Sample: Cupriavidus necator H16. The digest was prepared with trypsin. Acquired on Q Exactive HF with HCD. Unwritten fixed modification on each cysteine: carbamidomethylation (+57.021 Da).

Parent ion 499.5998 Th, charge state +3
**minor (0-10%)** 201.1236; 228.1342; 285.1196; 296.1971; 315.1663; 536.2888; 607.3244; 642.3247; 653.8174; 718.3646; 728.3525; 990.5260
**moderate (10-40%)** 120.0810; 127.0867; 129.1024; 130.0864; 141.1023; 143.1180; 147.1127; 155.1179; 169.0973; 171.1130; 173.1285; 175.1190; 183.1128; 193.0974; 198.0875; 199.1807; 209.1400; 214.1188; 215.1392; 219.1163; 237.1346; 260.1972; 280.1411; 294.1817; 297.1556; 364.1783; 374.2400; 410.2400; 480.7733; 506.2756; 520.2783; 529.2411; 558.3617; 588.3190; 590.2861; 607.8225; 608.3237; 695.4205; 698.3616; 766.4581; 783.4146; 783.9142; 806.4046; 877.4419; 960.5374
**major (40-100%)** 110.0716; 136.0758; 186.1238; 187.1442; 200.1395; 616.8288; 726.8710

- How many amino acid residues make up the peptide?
  It contains 14 residues.

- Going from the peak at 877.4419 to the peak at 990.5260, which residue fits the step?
  gap=113.0841; residue=leucine or isoleucine (L/I); residue mass=113.0841

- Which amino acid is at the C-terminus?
  Lysine, i.e. K.

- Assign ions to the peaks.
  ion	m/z
y1	147.1127
y2	294.1817
y4	520.2783
y7	806.4046
y8	877.4419
y9	990.5260
b2	228.1342
y1-H2O	129.1024
y1-NH3	130.0864
a2	200.1395
H immonium	110.0716
F immonium	120.0810

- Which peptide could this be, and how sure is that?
  NIAAHLATANPEFK 99%
Probable second peptide in the scan: NVTIIGYGSQGHAHALNLK, charge 4, m/z 499.02; its peaks: b2 214.1188, y2 260.1972, b3 315.1663, y3 374.2400, y5 558.3617, y6 695.4205, y7 766.4581, y9 960.5374